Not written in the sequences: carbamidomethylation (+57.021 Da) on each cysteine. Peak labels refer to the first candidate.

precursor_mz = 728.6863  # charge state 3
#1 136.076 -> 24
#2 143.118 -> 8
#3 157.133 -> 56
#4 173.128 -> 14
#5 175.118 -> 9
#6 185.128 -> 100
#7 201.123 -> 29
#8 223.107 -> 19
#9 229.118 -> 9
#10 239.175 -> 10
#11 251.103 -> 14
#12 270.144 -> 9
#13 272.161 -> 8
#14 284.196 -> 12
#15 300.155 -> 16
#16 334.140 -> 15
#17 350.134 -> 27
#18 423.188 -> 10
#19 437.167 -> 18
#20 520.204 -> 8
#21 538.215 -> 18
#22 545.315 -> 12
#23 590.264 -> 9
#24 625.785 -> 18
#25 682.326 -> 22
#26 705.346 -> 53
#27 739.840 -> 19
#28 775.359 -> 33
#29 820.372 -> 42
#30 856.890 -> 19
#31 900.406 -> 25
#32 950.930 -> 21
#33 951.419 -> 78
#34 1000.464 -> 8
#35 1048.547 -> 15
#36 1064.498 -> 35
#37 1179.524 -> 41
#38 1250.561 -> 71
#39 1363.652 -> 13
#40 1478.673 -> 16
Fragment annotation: 175.118 y1 +R, 545.315 y5, 705.346 y6 +C, 820.372 y7 +D, 951.419 y8 +M, 1064.498 y9 +L, 1179.524 y10 +D, 590.264 y10²⁺, 1250.561 y11 +A, 625.785 y11²⁺, 1363.652 y12 +I, 682.326 y12²⁺, 1478.673 y13 +D, 739.840 y13²⁺, 775.359 y14²⁺ +A, 856.890 y15²⁺ +Y, 900.406 y16²⁺ +S, 950.930 y17²⁺ +T, 1000.464 y18²⁺ +V, 185.128 b2 +LA, 284.196 b3 +V, 157.133 a2, 173.128 int. VT-CO, 201.123 int. VT, 223.107 int. SY-CO, 229.118 int. DI, 251.103 int. SY, 272.161 int. AVT, 300.155 int. ADI, 350.134 int. YAD, 423.188 int. TSYA, 437.167 int. SYAD, 136.076 immonium Y
Best hit: LAVTSYADIADLMDCGNKAR
Estimated confidence: confident, 99%
Could also be: none in contention
Formula: C91H150N26O32S2 | Calculated mass: 2183.0351 Da | Mass error: +0.9 ppm | Protein: Kinesin-like protein KIF1C (KIF1C, O43896) | Observed mass: 2183.037 Da

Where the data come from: The proteins underwent trypsin digestion. The experiment used Orbitrap Fusion as its mass spectrometer.